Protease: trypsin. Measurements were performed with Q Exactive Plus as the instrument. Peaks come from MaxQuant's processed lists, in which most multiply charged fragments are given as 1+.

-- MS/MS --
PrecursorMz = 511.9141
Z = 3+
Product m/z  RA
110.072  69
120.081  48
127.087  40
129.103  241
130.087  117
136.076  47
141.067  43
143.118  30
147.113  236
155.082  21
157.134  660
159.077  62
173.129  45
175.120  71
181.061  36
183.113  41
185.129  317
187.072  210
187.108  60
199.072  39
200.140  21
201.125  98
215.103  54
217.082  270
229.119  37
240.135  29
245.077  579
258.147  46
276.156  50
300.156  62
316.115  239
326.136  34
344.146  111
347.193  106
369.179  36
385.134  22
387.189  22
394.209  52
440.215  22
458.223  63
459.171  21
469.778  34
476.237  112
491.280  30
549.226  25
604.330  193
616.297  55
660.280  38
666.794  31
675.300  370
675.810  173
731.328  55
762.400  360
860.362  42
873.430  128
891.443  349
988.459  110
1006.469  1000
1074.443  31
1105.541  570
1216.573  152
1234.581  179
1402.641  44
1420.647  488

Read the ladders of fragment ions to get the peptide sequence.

From precursor m/z 511.9141 and charge 3+, the neutral mass comes to 1532.720 Da.

y-ion series, C-terminus onward, starting at 19.018 (water plus a proton):
y1 147.113: +128.095 = K
y2 276.156: +129.043 = E
y3 347.193: +71.037 = A
y4 476.237: +129.044 = E
y5 604.330: +128.093 = K
y7 762.400: +158.070 = a gap that could be A + S, or G + T
y8 891.443: +129.043 = E
y9 1006.469: +115.026 = D
y10 1105.541: +99.072 = V
y11 1234.581: +129.040 = E
y(n) 1420.647: +186.066 = a gap that could be W, or A + D, or E + G
MH+ - last y ion: 113.08 = L/I

Start at 1.007 (a proton) and follow the b series from the N-terminus:
b2 185.129: +184.122 = a gap that could be A + L/I
b3 300.156: +115.027 = D

Given the precursor mass, the b ion at 185.129 and the y ion at 1420.647 break bonds that are 71.04 apart: A

These steps get as far as LADEVDE[gap 158.070]KEAEK, leaving the gaps open. L is written for L/I.

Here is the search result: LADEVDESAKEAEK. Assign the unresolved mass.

158.070 Da is SA, whose residues add up to 158.069.
Calculated mass 1532.721 Da; observed 1532.720 Da.

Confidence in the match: almost certain
Peak identities:
| m/z | ion |
|---|---|
| 129.103 | y(1)-H2O |
| 130.087 | y(1)-NH3 |
| 141.067 | int. SA-H2O |
| 147.113 | y(1) |
| 157.134 | a(2) |
| 159.077 | int. SA |
| 185.129 | b(2) |
| 187.072 | int. AD |
| 187.108 | int. VD-CO |
| 199.072 | int. ES-H2O |
| 200.140 | int. AK |
| 201.125 | int. EV-CO |
| 215.103 | int. VD |
| 217.082 | int. ES |
| 229.119 | int. EV |
| 245.077 | int. DE |
| 258.147 | y(2)-H2O |
| 276.156 | y(2) |
| 300.156 | b(3) |
| 316.115 | int. ADE |
| 326.136 | int. DEV-H2O |
| 344.146 | int. DEV |
| 347.193 | y(3) |
| 458.223 | y(4)-H2O |
| 459.171 | int. DEVD |
| 476.237 | y(4) |
| 604.330 | y(5) |
| 666.794 | y(12)-NH3^2 |
| 762.400 | y(7) |
| 873.430 | y(8)-H2O |
| 891.443 | y(8) |
| 988.459 | y(9)-H2O |
| 1006.469 | y(9) |
| 1105.541 | y(10) |
| 1216.573 | y(11)-H2O |
| 1234.581 | y(11) |
| 1402.641 | y(13)-H2O |
| 1420.647 | y(13) |